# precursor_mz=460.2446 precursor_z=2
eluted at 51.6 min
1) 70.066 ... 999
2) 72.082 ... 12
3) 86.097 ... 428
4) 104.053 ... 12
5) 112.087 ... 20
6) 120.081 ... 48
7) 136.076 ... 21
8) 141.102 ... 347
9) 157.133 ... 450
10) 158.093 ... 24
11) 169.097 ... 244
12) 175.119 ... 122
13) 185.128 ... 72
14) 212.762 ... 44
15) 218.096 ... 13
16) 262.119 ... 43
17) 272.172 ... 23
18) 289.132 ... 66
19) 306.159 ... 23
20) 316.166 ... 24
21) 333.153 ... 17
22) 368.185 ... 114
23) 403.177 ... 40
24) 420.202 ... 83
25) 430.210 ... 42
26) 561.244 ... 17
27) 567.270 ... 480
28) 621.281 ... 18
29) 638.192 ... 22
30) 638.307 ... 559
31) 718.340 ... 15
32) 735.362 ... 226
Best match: ALPAFNMR, probability 99%
Mods: none
Molecular formula: C41H66N12O10S
Theoretical neutral mass: 918.4746 Da
Precursor mass error: +0.1 ppm
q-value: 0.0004
Precursor neutral mass: 918.475 Da
Order taken from the database: A1-L2
Explained peaks:
175.119  y1
306.159  y2
420.202  y3
567.270  y4
638.307  y5
735.362  y6
368.185  y6++
185.128  b2
158.093  y1-NH3
289.132  y2-NH3
403.177  y3-NH3
621.281  y5-NH3
718.340  y6-NH3
157.133  a2
141.102  int. PA-CO
169.097  int. PA
262.119  int. FN
316.166  int. PAF
333.153  int. AFN
430.210  int. PAFN
70.066  immonium P
86.097  immonium L/I
104.053  immonium M
112.087  immonium R-NH3
120.081  immonium F

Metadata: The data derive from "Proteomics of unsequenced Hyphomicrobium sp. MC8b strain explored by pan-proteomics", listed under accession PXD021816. The biological material was derived from Hyphomicrobium sp. MC8b. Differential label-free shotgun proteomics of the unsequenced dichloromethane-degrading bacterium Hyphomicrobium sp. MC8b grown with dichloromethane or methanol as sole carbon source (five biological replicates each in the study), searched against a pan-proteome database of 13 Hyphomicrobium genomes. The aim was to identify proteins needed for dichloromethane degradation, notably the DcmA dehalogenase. Sample conditions: strain: MC8b; material: cells; medium: mineral minimal medium; time: exponential phase; genome: PRJEB40967. Enzymatic digestion was performed using trypsin. The mass spectrometer was Q Exactive HF.